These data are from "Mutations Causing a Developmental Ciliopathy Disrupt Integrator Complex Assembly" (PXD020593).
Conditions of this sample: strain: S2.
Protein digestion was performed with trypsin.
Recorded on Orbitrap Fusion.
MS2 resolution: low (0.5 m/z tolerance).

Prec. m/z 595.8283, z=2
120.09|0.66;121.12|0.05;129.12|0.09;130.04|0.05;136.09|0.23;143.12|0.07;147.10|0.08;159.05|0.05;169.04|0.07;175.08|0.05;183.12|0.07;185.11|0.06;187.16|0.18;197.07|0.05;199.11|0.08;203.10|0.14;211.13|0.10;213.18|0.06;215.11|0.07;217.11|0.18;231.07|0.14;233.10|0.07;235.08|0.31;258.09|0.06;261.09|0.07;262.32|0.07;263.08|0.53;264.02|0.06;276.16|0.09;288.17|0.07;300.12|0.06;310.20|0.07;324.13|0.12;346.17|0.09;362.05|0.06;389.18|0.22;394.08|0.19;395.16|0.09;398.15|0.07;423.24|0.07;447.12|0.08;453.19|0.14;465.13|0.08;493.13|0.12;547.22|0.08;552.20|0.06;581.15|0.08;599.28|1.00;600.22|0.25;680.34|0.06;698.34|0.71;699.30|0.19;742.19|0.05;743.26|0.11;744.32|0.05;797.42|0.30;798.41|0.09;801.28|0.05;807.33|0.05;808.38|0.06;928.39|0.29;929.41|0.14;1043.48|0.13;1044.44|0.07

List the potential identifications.
* FDMVVPILEK, probability 0.99

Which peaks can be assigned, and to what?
{"y5": 599.28, "y6": 698.34, "b2": 263.08, "a2": 235.08, "y7": 797.42, "y8": 928.39, "y5 13C": 600.22, "y3": 389.18, "b3": 394.08, "y6 13C": 699.30, "y8 13C": 929.41, "y9": 1043.48, "b4": 493.13, "y7 13C": 798.41, "y2": 276.16, "y1": 147.10, "a4": 465.13, "b9": 1044.44, "y2-H2O": 258.09, "y6-H2O": 680.34, "y5++": 300.12}

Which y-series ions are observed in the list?
y1, y2, y3, y5, y6, y7, y8 and y9.

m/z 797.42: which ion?
The peak at m/z 797.42 is y7: the last 7 residues (VVPILEK), charge 1+.

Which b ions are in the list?
b2, b3, b4 and b9.

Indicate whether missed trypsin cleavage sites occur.
Zero missed sites.